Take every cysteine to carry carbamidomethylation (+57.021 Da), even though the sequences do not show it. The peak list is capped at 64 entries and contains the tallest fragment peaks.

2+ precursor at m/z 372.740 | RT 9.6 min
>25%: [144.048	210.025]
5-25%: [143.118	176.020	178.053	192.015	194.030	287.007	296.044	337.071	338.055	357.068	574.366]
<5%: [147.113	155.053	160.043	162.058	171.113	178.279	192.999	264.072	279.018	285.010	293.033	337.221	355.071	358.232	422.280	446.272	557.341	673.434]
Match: AVTRIGK
Conf.: 0.85
PTMs: none; Elemental formula: C32H61N11O9; Calculated monoisotopic mass: 743.4654 Da; Bonds covered: 3 of 6; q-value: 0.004; Protein: MLX-interacting protein (MLXIP, Q9HAP2); Measured neutral mass: 743.465 Da
Labelled peaks: a2 at 143.118, y1 at 147.113, b2 at 171.113, y6^2+ at 337.221, y5-NH3 at 557.341, y5 at 574.366, y6 at 673.434

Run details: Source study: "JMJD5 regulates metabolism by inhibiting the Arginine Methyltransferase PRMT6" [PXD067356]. Species in the dataset: Homo sapiens and Mus musculus. Recorded for this sample: genotype: JMJD5 wild type. The proteins had been digested by trypsin. Mass spectrometer: Orbitrap Fusion Lumos. Fragmentation method: HCD.